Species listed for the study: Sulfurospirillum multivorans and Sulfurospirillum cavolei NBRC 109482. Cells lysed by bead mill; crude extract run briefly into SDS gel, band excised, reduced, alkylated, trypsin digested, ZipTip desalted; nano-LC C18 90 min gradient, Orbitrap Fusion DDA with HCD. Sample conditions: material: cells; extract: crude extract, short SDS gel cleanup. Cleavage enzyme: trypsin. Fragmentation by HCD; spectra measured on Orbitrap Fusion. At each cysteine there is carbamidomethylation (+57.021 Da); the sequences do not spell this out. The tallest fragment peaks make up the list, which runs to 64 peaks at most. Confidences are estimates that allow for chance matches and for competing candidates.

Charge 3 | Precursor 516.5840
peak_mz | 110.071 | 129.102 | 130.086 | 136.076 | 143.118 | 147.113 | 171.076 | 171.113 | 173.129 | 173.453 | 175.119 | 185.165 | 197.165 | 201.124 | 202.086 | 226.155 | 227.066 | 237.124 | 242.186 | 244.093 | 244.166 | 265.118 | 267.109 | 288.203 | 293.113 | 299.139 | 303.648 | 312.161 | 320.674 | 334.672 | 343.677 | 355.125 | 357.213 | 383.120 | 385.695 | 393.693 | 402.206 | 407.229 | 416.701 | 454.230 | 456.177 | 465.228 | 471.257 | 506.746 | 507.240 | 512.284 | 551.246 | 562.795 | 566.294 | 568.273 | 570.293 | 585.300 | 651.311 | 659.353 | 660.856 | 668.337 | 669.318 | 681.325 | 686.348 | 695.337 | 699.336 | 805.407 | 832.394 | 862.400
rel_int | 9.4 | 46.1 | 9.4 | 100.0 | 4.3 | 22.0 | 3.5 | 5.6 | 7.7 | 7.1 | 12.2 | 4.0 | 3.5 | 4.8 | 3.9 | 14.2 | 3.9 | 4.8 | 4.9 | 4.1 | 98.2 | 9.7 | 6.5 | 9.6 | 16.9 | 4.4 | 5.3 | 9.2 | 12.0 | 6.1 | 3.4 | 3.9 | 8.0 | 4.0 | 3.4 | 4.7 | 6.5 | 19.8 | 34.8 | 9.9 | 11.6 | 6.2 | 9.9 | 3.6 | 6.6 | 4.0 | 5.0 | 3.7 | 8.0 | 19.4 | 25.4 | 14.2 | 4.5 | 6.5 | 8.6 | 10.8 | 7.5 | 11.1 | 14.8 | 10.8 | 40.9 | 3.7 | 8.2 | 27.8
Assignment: KIDNNTYEYYPK
Reliability: 0.99
Formula: C71H102N16O23 | Error: -0.1 ppm | Protein: Polysulfide reductase, chain A (SMUL_3275, A0AA86APE7) | Residues: 599-610 | Species: Sulfurospirillum multivorans | Neutral mass: 1546.730 Da | Order taken from the database: K1-I2
Fragment assignments: 129.102 y_1-H2O; 130.086 y_1-NH3; 136.076 immonium Y; 147.113 y_1; 226.155 y_2-H2O; 237.124 int(TY-CO); 242.186 b_2; 244.166 y_2; 265.118 int(TY); 293.113 int(YE); 334.672 b_6-H2O^2; 343.677 b_6^2; 357.213 b_3; 407.229 y_3; 454.230 b_4-NH3; 456.177 int(YEY); 471.257 b_4; 568.273 b_5-NH3; 570.293 y_4; 585.300 b_5; 668.337 b_6-H2O; 669.318 b_6-NH3; 681.325 y_5-H2O; 686.348 b_6; 699.336 y_5; 862.400 y_6